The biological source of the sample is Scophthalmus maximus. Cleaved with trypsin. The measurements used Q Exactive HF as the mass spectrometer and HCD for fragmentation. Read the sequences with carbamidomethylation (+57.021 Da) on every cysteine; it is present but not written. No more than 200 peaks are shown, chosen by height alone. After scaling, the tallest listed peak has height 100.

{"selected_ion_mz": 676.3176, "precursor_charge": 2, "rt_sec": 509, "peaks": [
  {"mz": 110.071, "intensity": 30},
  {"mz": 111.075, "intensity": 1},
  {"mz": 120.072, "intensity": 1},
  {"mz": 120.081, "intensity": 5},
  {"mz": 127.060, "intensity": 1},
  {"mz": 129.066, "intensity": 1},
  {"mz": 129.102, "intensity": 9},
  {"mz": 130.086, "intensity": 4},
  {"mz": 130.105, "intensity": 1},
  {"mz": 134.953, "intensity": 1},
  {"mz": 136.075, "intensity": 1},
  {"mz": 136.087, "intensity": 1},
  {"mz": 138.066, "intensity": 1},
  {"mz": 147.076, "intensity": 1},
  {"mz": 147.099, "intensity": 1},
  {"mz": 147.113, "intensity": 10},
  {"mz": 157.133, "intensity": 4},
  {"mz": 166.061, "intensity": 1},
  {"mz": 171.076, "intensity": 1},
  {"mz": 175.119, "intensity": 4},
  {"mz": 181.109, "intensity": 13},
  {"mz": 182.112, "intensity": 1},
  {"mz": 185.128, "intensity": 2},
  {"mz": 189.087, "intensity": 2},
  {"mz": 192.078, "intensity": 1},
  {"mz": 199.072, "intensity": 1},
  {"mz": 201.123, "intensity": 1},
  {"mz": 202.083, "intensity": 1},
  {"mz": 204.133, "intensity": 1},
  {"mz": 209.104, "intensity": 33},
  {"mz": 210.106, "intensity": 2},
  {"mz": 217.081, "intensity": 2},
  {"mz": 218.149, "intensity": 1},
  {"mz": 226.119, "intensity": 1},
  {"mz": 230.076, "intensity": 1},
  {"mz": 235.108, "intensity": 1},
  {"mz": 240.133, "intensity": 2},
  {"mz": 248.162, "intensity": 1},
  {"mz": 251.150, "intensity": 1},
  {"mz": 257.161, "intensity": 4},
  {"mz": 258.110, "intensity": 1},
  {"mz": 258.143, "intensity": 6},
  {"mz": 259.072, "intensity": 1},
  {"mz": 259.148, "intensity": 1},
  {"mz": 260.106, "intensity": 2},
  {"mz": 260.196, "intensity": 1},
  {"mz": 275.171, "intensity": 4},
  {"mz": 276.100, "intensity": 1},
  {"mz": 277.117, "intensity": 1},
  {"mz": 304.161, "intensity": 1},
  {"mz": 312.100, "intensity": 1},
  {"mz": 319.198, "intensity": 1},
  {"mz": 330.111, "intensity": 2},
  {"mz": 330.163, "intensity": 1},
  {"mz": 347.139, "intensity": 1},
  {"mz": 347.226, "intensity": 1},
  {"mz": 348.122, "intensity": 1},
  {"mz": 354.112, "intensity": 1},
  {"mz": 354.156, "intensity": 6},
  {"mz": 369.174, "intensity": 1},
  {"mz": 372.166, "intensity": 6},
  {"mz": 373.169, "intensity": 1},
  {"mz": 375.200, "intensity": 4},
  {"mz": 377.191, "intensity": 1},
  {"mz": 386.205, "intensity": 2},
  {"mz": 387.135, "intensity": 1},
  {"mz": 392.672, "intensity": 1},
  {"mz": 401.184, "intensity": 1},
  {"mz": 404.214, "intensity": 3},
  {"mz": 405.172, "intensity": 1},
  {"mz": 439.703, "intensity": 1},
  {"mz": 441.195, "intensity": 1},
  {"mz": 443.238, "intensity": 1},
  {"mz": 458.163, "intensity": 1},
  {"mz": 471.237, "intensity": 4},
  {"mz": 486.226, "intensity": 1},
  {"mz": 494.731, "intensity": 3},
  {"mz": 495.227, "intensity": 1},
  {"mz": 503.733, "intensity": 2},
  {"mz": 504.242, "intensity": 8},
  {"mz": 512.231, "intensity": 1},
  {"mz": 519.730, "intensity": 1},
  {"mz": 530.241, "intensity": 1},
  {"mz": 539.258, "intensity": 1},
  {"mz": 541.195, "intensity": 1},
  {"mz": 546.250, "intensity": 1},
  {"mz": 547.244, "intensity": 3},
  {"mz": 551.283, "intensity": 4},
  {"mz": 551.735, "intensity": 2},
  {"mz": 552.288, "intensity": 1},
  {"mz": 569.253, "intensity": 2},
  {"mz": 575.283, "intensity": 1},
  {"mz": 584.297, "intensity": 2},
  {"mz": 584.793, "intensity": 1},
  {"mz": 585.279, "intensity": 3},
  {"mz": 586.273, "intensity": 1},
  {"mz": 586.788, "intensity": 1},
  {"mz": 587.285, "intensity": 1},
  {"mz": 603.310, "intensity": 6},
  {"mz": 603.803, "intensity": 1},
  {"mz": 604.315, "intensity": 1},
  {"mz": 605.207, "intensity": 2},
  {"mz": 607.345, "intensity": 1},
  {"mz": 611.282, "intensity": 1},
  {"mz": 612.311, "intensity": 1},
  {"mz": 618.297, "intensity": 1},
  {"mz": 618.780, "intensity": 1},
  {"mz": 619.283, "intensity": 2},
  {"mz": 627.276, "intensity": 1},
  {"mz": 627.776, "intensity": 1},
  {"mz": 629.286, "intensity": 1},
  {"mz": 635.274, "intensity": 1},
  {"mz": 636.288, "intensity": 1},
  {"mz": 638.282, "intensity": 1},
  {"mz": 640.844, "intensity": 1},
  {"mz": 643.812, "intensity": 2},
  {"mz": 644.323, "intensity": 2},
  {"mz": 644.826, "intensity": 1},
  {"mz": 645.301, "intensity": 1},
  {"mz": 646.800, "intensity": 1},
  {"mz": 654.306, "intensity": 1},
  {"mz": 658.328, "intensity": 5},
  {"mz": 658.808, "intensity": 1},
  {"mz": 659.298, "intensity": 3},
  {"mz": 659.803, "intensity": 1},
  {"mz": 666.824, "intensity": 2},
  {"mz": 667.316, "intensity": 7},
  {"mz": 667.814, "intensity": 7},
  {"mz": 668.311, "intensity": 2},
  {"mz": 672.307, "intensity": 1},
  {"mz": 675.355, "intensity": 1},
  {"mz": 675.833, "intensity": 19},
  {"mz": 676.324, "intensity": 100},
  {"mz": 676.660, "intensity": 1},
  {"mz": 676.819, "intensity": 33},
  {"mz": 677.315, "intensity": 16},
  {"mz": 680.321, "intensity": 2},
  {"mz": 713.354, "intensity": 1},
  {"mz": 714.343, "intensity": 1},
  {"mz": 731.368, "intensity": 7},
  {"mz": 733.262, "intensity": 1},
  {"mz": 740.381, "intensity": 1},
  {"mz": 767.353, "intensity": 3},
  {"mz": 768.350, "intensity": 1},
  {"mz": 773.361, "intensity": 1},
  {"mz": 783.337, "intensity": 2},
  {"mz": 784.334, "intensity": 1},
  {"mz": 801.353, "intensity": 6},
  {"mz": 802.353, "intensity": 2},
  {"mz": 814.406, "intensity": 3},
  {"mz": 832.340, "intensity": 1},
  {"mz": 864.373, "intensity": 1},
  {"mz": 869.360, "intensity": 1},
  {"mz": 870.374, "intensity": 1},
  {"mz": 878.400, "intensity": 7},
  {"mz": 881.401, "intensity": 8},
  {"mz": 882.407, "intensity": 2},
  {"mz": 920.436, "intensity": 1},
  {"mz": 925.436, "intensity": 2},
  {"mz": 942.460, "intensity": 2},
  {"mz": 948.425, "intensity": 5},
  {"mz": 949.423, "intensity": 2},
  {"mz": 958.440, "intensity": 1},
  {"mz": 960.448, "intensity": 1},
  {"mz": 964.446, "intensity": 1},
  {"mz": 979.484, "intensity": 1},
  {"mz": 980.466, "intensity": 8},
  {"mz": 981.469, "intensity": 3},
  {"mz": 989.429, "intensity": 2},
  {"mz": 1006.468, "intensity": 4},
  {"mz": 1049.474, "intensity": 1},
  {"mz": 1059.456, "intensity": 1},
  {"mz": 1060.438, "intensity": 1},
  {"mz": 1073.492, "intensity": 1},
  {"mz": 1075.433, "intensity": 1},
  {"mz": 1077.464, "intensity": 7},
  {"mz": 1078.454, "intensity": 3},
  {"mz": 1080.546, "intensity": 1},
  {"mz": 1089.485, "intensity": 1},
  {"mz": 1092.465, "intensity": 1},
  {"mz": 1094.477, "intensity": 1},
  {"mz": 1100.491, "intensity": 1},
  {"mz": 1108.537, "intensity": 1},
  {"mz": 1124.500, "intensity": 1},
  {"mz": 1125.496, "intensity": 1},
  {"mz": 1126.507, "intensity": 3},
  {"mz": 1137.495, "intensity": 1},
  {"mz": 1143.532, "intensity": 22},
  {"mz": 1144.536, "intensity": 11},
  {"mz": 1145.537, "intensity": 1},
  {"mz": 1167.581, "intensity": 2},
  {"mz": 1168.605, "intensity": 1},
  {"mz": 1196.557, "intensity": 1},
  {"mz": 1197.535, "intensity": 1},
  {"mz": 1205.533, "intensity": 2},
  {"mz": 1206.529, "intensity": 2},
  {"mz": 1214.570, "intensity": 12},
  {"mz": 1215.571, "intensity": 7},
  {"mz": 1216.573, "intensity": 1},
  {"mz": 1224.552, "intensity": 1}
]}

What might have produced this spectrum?
HAYVNSEFEQK 0.99

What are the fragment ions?
209.104 (b2) | 110.071 (imm H) | 1143.532 (y9) | 181.109 (a2) | 1214.570 (y10) | 1144.536 (y9 M+1) | 147.113 (y1) | 129.102 (y1-H2O) | 980.466 (y8) | 881.401 (y7) | 667.814 (p-H2O²⁺ M+1) | 1215.571 (y10 M+1) | 1077.464 (b9) | 667.316 (p-H2O²⁺) | 801.353 (b7) | 372.166 (b3) | 354.156 (b3-H2O) | 258.143 (y2-NH3) | 120.081 (imm F) | 948.425 (b8) | 275.171 (y2) | 551.283 (y4) | 257.161 (y2-H2O) | 130.086 (y1-NH3) | 471.237 (b4) | 767.353 (y6) | 585.279 (b5) | 981.469 (y8 M+1) | 1126.507 (y9-NH3) | 404.214 (y3) | 949.423 (b8 M+1) | 210.106 (b2 M+1) | 1205.533 (b10) | 1206.529 (b10 M+1) | 882.407 (y7 M+1) | 668.311 (p-H2O²⁺ M+2) | 386.205 (y3-H2O) | 783.337 (b7-H2O) | 802.353 (b7 M+1) | 680.321 (y5) | 768.350 (y6 M+1) | 277.117 (int EF) | 373.169 (b3 M+1) | 443.238 (a4) | 1145.537 (y9 M+2) | 654.306 (b6-H2O) | 784.334 (b7-H2O M+1) | 672.307 (b6) | 111.075 (imm H M+1) | 136.075 (imm Y) | 1060.438 (b9-NH3) | 1049.474 (a9) | 552.288 (y4 M+1) | 1216.573 (y10 M+2) | 258.110 (int EQ) | 1059.456 (b9-H2O) | 235.108 (int AY) | 864.373 (y7-NH3) | 1197.535 (y10-NH3) | 259.148 (y2-NH3 M+1) | 1196.557 (y10-H2O) | 773.361 (a7) | 202.083 (int NS) | 401.184 (b7²⁺) | 182.112 (a2 M+1) | 392.672 (b7-NH3²⁺) | 130.105 (y1-H2O M+1)
Another precursor seems to contribute: ESMQM(ox)QVEAER, 2+, precursor 677.29. Ions: 175.119 (y1) | 217.081 (b2) | 304.161 (y2) | 348.122 (b3) | 375.200 (y3) | 504.242 (y4) | 603.310 (y5) | 731.368 (y6) | 878.400 (y7) | 1006.468 (y8)